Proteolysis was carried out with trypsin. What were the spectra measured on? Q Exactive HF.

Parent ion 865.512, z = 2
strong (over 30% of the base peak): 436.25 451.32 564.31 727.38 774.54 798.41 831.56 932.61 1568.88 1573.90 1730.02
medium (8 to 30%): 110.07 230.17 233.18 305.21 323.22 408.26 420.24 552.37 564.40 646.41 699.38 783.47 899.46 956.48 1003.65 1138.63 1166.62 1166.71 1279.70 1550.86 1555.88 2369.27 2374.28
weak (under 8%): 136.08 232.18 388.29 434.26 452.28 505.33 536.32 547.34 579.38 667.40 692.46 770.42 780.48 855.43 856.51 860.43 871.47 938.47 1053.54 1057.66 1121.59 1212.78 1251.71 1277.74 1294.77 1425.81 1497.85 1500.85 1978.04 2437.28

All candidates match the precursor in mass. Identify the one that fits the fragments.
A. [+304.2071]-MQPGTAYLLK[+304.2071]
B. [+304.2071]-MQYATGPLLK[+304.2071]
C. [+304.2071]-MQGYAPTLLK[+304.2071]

The answer is [+304.2071]-MQYATGPLLK[+304.2071], option B. Counting the matched b and y ions gives 9 for A, 17 for B and 10 for C.

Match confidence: 0.99
Identified fragments:
mz,ion
136.08,imm. Y
305.21,intact tag
408.26,a1
436.25,b1
451.32,y1
536.32,a2
564.31,b2
564.40,y2
699.38,a3
727.38,b3
770.42,a4
774.54,y4
798.41,b4
831.56,y5
856.51,parent-H2O(2+)
871.47,a5
899.46,b5
932.61,y6
938.47,b6-H2O
956.48,b6
1003.65,y7
1053.54,b7
1138.63,a8
1166.62,b8
1166.71,y8
1251.71,a9
1277.74,y9-NH3
1279.70,b9
1294.77,y9
1730.02,parent